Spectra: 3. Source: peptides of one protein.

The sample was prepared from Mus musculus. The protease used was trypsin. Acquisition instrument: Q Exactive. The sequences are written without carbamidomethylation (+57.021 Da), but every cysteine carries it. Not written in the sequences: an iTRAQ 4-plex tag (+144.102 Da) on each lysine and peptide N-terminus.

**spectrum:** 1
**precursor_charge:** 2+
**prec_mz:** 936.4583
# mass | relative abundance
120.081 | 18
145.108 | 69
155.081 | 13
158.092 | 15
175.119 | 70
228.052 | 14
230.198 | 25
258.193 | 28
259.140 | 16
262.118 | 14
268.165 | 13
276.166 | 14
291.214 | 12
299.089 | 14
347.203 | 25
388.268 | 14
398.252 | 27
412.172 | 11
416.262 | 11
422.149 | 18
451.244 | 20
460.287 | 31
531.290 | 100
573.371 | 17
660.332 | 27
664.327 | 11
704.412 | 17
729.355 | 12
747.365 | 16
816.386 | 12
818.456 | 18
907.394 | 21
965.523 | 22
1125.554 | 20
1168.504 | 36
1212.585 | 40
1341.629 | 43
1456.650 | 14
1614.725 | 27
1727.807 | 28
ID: LGTDESCFNMILATR (99%)
Interpreted peaks: {"175.119": "y1", "276.166": "y2", "347.203": "y3", "460.287": "y4", "573.371": "y5", "704.412": "y6", "818.456": "y7", "965.523": "y8", "1125.554": "y9", "1212.585": "y10", "1341.629": "y11", "1456.650": "y12", "1614.725": "y14", "258.193": "b1", "416.262": "b3", "531.290": "b4", "660.332": "b5", "747.365": "b6", "907.394": "b7", "1168.504": "b9", "158.092": "y1-17", "259.140": "y2-17", "398.252": "b3-18", "729.355": "b6-18", "230.198": "a1", "388.268": "a3", "262.118": "FN internal", "422.149": "CFN internal", "120.081": "imm(F)", "145.108": "cleaved tag"}

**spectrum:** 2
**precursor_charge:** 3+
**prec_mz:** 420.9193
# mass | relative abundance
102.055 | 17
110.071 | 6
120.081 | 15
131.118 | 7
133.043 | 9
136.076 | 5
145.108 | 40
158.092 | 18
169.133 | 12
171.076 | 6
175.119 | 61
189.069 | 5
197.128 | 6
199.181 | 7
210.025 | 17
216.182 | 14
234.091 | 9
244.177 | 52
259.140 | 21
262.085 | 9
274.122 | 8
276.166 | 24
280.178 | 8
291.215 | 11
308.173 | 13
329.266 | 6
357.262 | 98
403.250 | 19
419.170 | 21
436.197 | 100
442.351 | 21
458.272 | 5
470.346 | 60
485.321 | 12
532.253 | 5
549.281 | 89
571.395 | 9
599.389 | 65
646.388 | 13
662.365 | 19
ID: VLIEILCTR (99%)
Interpreted peaks: {"175.119": "y1", "276.166": "y2", "436.197": "y3", "549.281": "y4", "662.365": "y5", "244.177": "b1", "357.262": "b2", "470.346": "b3", "599.389": "b4", "158.092": "y1-17", "259.140": "y2-17", "419.170": "y3-17", "532.253": "y4-17", "216.182": "a1", "329.266": "a2", "442.351": "a3", "571.395": "a4", "234.091": "CT-28 internal", "262.085": "CT internal", "274.122": "LC internal", "102.055": "imm(E)", "133.043": "imm(C(cam))", "145.108": "cleaved tag"}

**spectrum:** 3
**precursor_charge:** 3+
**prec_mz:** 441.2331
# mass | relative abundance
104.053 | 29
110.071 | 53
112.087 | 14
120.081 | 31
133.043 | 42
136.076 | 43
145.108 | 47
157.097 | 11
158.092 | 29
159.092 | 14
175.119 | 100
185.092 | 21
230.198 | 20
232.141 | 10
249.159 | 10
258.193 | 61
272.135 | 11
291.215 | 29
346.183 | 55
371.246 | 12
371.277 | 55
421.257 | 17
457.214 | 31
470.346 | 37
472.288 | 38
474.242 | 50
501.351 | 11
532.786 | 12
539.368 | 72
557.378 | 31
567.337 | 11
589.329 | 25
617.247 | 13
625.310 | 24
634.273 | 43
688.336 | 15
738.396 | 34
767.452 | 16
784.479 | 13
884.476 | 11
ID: LLVSMCQGNR (99%)
Interpreted peaks: {"175.119": "y1", "346.183": "y3", "474.242": "y4", "634.273": "y5", "258.193": "b1", "371.277": "b2", "470.346": "b3", "557.378": "b4", "158.092": "y1-17", "272.135": "y2-17", "457.214": "y4-17", "617.247": "y5-17", "539.368": "b4-18", "230.198": "a1", "104.053": "imm(M)", "112.087": "imm(R-17)", "133.043": "imm(C(cam))", "145.108": "cleaved tag"}

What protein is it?
Annexin A7 (Anxa7, Q07076).

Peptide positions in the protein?
VLIEILCTR (254-262), LLVSMCQGNR (297-306), LGTDESCFNMILATR (332-346).

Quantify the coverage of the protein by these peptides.
34/463 residues (7%).